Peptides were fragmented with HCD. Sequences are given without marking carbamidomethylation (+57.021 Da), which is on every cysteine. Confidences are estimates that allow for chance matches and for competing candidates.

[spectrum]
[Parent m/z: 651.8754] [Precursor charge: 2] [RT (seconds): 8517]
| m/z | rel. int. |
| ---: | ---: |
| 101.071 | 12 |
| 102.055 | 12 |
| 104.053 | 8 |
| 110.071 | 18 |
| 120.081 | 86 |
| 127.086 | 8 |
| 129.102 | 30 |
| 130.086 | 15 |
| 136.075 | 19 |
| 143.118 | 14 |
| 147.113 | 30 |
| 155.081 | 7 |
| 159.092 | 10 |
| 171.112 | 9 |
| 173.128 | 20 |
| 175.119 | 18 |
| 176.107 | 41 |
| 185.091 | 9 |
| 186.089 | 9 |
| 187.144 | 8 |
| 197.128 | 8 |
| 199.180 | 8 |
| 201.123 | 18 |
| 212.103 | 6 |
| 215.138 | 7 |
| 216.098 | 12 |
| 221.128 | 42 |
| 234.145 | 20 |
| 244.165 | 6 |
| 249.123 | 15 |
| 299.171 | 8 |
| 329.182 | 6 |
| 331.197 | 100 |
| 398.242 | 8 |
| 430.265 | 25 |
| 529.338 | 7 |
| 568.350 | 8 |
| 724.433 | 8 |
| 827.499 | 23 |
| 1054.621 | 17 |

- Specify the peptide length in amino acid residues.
  13 residues.

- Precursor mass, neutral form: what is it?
  Taking the proton mass 1.00728 off the m/z and then multiplying by 2 gives 1301.736 Da.

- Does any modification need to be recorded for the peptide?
  No modifications to list.

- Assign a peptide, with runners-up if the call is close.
  FTGGLGQLVVPSK (99%)

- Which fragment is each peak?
  147.11 = y1+ +K; 234.15 = y2+ +S; 331.20 = y3+ +P; 430.27 = y4+ +V; 529.34 = y5+ +V; 827.50 = y8+ +GQL; 1054.62 = y11+ +GGL; 249.12 = b2+ +FT; 129.10 = y1-H2O+; 130.09 = y1-NH3+; 221.13 = a2+; 143.12 = GL-CO internal; 171.11 = GL internal; 185.09 = PS internal; 186.09 = GQ internal; 197.13 = VP internal; 216.10 = TGG internal; 299.17 = LGQ internal; 329.18 = TGGL internal; 398.24 = GQLV internal; 101.07 = imm. Q; 120.08 = imm. F

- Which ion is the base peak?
  Identity of m/z 331.197: y3+ - the last 3 residues (PSK), charge 1+.

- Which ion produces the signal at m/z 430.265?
  m/z 430.265, ion y4+, the last 4 residues (VPSK), charge 1+.